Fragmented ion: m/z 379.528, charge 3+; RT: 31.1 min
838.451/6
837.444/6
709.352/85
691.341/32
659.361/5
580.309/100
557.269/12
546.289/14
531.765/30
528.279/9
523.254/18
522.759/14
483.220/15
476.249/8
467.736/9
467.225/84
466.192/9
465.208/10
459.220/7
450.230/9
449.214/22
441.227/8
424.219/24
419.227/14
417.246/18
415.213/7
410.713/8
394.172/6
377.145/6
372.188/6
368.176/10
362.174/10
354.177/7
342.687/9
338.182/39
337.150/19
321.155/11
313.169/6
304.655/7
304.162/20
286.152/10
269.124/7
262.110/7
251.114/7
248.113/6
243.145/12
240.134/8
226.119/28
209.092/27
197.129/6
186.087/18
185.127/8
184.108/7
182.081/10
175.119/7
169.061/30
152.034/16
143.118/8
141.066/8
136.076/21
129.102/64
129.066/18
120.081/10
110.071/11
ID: GQNKELERY
Confidence: firm
Close rivals: none
Modified residues: none
Chemical formula: C48H77N15O17
Matched intensity: 54%
Bond coverage: 7 of 8
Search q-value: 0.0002
Protein match: Phosphatidylcholine translocator ABCB4 (ABCB4, P21439)
Protein positions: 271-279
Taxon: Homo sapiens
Stretches of unproven order: G1-Q2
Interpreted peaks:
mz,ion
136.076,Imm-Y
169.061,b2-NH3
182.081,y1
186.087,b2
243.145,internal-NK
286.152,internal-ER
321.155,y2-NH3
338.182,y2
354.177,internal-NKE-H2O
372.188,internal-NKE
410.713,y6-NH3(2+)
419.227,y6(2+)
449.214,y3-H2O
467.225,y3
467.736,y7-NH3(2+)
476.249,y7(2+)
528.279,internal-ELER
531.765,y8-NH3(2+)
557.269,b5
580.309,y4
691.341,y5-H2O
709.352,y5
837.444,y6
838.451,y6 M+1

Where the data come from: Sample species: Homo sapiens. The sample: extract: HLA-I bound peptides (immunoprecipitation). Sample preparation did not include digestion with a protease. How were the spectra acquired? On Orbitrap Fusion Lumos, using HCD.